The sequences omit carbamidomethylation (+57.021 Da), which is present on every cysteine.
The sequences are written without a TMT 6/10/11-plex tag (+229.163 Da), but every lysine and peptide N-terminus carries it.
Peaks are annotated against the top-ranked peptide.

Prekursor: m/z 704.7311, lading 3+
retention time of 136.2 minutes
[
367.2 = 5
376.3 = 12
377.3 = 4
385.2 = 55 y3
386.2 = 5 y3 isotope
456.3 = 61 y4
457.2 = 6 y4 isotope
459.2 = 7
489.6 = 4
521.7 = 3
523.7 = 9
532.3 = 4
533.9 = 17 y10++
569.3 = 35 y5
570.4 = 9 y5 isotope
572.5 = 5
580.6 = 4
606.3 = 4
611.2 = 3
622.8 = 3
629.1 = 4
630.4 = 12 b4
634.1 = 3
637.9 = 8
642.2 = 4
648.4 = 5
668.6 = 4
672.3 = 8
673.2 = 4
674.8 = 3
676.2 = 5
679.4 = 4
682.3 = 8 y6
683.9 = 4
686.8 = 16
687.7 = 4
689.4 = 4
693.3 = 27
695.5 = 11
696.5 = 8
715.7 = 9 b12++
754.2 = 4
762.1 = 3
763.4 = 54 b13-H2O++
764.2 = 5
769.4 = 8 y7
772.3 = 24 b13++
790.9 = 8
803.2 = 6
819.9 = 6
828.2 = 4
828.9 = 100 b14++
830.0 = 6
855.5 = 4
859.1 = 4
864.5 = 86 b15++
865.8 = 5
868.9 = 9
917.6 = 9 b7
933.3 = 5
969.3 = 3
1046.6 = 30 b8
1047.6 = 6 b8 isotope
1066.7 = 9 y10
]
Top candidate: SLSLATDEPAESLIAPLR
Certainty: 99%
Modifications: only the fixed ones
Molecular formula: C90[13C]4H159N22[15N]O31
Error: +1.8 ppm
Taxon: Paratrimastix pyriformis
Residues whose order the peaks leave open: S1-L4, A5-D7, P9-E11, P16-R18

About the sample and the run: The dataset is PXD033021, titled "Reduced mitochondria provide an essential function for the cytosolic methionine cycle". Sample from Paratrimastix pyriformis. Experimental condition: material: cells; tmt channels: differential centrifugation subcellular fractions (LOPIT). Proteins were digested with trypsin. Fragmentation by CID; spectra measured on Orbitrap Fusion. Expect fragment mass errors of up to 0.5 m/z.